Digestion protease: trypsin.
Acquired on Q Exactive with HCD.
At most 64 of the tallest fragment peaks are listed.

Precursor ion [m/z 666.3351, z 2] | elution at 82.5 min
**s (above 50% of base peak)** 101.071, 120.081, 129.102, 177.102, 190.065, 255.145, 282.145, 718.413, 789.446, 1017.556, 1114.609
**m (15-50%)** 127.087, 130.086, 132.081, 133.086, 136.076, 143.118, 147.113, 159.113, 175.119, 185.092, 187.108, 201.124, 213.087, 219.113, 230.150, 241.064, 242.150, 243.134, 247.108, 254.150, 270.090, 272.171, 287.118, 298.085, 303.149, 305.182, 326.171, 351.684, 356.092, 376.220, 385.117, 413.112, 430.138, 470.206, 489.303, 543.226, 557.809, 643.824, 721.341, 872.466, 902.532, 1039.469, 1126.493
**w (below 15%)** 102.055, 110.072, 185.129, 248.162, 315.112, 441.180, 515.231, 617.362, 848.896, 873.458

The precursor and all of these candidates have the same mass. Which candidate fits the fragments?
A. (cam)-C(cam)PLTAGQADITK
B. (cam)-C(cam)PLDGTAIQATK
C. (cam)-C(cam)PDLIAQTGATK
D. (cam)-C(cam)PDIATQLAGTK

D
Matched ions (b and y): 6 for A, 8 for B, 11 for C and 15 for D.

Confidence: fairly confident, 90%
Assignments:
mz,ion
147.113,y1 +K
248.162,y2 +T
305.182,y3 +G
376.220,y4 +A
489.303,y5 +L
617.362,y6 +Q
718.413,y7 +T
789.446,y8 +A
902.532,y9 +I
1017.556,y10 +D
1114.609,y11 +P
557.809,y11^2
315.112,b2 +(cam)-C(cam)P
430.138,b3 +D
543.226,b4 +I
129.102,y1-H2O
130.086,y1-NH3
230.150,y2-H2O
190.065,a1
287.118,a2
515.231,a4
242.150,internal-LAG
326.171,internal-PDI
101.071,imm. Q